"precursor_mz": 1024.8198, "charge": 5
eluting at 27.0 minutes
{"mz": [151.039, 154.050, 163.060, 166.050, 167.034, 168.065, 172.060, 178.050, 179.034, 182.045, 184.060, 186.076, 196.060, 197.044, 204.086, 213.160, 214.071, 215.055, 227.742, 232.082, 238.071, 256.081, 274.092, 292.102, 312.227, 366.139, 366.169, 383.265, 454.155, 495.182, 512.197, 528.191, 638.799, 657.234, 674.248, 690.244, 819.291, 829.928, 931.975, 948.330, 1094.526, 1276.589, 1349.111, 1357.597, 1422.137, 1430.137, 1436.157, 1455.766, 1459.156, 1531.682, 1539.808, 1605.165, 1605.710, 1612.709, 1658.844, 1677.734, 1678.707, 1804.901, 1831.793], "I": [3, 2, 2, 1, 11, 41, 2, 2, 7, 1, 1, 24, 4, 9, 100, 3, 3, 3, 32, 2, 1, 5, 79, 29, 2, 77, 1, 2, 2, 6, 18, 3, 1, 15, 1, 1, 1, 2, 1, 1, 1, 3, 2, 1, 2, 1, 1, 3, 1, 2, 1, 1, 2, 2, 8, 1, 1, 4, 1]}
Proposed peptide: VLVAPPSEEAN(+3663.29)TTK at M+1, probability 90%
Chemical formula: C203H332N26O124
Theoretical neutral mass: 5118.0473 Da
Share of listed intensity explained: 76%
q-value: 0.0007
Measured neutral mass: 5119.063 Da (M+1 peak)
Residues the ladder does not order: V1-L2, P5-K14
Explained peaks: 204.086 is oxonium HexNAc, 274.092 is oxonium NeuAc-H2O, 366.139 is oxonium HexHexNAc, 168.065 is oxonium HexNAc-2H2O, 292.102 is oxonium NeuAc, 186.076 is oxonium HexNAc-H2O, 512.197 is oxonium HexHexNAcFuc, 657.234 is oxonium HexHexNAcNeuAc, 1658.844 is Y1, 1804.901 is Y1+Fuc, 528.191 is oxonium Hex2HexNAc, 1455.766 is Y0, 213.160 is b2, 829.928 is Y1^2, 312.227 is b3, 383.265 is b4

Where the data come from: Proteins were digested with trypsin. The data were collected using HCD fragmentation.